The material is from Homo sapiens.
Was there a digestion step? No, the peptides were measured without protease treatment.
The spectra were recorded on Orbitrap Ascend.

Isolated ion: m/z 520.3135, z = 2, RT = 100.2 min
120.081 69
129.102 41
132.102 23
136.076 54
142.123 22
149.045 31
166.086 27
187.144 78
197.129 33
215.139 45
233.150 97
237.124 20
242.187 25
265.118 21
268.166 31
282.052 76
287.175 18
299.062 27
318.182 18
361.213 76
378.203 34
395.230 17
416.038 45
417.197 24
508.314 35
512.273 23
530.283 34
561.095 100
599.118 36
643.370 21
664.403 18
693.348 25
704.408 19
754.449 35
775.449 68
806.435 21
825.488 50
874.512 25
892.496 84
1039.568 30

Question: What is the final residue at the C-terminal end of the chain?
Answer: The residue is phenylalanine (F).

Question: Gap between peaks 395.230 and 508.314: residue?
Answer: The residue mass of leucine or isoleucine (L/I) is 113.084, which matches the gap of 113.084.

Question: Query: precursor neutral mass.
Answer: The expression (m/z − 1.00728) × 2 evaluates to 1038.612 Da.

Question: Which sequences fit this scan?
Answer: LTAFVLKTF (almost certain, 99%)

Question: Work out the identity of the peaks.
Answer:
mz,ion
120.081,immonium F
166.086,y1+
187.144,a2+
197.129,b2-H2O+
215.139,b2+
268.166,b3-H2O+
318.182,int AFV
378.203,y3-NH3+
395.230,y3+
508.314,y4+
754.449,y6+
825.488,y7+

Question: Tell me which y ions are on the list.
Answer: y1, y3, y4, y6 and y7.

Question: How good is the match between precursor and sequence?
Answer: The expected m/z is 520.3130, making the error +1.0 ppm.

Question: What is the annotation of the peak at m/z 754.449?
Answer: The signal at m/z 754.449 corresponds to y6+, namely the last 6 residues (FVLKTF), charge 1+.